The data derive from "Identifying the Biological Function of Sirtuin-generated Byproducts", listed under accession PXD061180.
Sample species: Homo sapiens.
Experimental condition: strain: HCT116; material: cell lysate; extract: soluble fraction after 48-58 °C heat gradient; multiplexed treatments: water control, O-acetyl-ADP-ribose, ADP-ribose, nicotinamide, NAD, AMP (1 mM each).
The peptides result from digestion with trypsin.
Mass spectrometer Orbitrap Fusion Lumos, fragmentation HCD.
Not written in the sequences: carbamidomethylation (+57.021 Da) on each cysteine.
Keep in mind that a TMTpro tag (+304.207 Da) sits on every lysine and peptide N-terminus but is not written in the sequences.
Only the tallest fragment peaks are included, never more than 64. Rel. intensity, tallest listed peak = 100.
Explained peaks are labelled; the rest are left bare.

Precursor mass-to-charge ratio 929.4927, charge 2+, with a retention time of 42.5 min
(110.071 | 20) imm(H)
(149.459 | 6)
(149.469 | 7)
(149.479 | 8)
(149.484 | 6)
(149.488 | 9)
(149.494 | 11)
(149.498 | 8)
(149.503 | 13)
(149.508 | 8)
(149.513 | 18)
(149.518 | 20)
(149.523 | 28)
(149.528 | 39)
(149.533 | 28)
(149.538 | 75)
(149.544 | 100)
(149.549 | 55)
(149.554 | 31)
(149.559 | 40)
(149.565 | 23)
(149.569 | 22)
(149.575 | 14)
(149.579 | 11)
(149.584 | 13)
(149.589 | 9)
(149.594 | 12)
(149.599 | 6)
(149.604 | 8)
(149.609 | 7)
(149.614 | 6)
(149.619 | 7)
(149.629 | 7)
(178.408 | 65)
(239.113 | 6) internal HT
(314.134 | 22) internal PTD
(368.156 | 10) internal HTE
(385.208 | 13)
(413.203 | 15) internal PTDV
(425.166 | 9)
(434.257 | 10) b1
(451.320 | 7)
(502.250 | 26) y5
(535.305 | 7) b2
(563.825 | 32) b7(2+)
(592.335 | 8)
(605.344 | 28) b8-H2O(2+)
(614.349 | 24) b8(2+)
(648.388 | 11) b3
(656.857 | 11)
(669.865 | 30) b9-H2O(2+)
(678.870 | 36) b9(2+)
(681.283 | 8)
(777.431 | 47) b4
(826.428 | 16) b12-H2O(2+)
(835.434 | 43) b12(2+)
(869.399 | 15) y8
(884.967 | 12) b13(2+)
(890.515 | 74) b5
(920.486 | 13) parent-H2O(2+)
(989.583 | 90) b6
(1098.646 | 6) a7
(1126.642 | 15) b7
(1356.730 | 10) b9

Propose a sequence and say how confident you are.
ETIELVHTEPTDVA - high

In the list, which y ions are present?
y5 and y8.

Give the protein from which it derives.
Twinfilin-2 (TWF2, Q6IBS0), residues 210 to 223.

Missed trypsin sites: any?
Missed sites: 0.